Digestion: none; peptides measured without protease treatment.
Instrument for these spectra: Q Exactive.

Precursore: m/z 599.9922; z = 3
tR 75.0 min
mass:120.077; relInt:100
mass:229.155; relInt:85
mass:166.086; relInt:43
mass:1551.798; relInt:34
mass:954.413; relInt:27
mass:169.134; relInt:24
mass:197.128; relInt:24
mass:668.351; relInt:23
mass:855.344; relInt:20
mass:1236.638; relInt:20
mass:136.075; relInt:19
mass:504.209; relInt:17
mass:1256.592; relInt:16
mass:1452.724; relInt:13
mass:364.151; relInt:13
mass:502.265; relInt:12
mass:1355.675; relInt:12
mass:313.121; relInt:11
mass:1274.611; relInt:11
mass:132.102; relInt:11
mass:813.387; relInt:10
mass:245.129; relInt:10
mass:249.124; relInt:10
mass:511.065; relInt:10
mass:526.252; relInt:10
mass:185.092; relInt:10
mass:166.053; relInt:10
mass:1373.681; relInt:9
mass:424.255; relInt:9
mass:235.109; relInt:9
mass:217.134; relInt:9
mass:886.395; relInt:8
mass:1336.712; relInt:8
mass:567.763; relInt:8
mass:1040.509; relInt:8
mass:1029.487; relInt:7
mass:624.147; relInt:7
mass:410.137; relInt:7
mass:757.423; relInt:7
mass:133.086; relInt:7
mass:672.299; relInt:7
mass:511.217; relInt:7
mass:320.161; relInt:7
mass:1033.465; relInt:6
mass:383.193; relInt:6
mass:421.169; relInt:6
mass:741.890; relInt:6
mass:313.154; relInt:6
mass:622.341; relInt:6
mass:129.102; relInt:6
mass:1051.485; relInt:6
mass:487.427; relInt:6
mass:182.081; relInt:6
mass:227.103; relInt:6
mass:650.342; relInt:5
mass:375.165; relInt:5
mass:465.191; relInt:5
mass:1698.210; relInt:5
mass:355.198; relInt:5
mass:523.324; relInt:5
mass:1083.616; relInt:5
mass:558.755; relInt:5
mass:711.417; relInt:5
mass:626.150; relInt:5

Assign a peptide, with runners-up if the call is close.
VPVGGLSFLVNHDFSPL (99%)

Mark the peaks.
132.102 is y1, 169.134 is a2, 197.128 is b2, 229.155 is y2, 424.255 is internal-PVGGL, 523.324 is b6, 668.351 is b13 2+, 741.890 is b14 2+, 757.423 is b8, 1083.616 is b11, 1551.798 is b15-H2O

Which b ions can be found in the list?
b2, b6, b8, b11, b13 and b14.

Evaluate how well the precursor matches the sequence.
Theoretical m/z 599.9893; mass error +4.8 ppm.